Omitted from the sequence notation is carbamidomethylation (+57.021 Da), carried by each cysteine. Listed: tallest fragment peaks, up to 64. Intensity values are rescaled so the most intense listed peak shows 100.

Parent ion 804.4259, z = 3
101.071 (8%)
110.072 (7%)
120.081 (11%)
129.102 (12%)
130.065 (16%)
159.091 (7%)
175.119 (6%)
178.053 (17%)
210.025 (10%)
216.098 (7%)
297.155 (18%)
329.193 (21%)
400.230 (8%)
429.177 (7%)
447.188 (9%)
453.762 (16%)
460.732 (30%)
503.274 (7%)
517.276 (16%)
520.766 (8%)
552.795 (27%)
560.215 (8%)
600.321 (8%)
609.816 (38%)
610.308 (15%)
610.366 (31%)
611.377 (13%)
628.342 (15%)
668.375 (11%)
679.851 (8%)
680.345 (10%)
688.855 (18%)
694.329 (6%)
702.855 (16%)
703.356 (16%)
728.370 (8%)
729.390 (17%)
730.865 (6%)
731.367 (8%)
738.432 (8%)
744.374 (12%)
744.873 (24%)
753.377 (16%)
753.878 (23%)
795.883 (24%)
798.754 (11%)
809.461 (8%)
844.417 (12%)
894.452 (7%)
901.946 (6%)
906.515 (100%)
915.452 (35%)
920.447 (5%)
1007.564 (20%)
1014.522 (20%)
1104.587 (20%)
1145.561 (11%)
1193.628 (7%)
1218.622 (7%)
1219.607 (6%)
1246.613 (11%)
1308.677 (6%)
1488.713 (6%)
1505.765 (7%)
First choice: VSRPIDHDLANWTPAQPLAPGR
Reliability: near certain, 99%
Modified residues: none; Chemical formula: C107H167N33O31; Error: +2.2 ppm; Protein match: Breast cancer anti-estrogen resistance protein 1 (BCAR1, P56945); Taxon: Homo sapiens; Observed mass: 2410.256 Da; Order not shown by the fragments: V1-D6, H7-D8, P17-L18, P20-G21
Ions assigned:
- 906.52: y(9)
- 609.82: b(11)++
- 610.37: y(6)
- 460.73: b(8)++
- 552.80: b(10)++
- 744.87: b(13)-NH3++
- 753.88: b(13)++ 13C
- 329.19: y(3)
- 1104.59: b(10)
- 1007.56: y(10)
- 297.16: int(PAQ)
- 517.28: b(9)++
- 702.86: b(12)++
- 703.36: b(12)++ 13C
- 453.76: y(9)++
- 753.38: b(13)++
- 744.37: b(13)-H2O++
- 798.75: parent-NH3+++
- 668.38: b(6)
- 738.43: y(7)
- 809.46: y(8)
- 400.23: y(4)
- 101.07: Imm-Q
- 1505.77: b(13)
- 1218.62: b(11)
- 110.07: Imm-H
- 159.09: Imm-W
- 175.12: y(1)
- 1488.71: b(13)-NH3

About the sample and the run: The sample under study is from Homo sapiens. Sample conditions: strain: HUVEC; material: endothelial cell lysate immunoprecipitate; treatment: untreated; time: 0 min; method: nanoLC-MS/MS Q Exactive, label-free DDA. How were the ions fragmented? By HCD.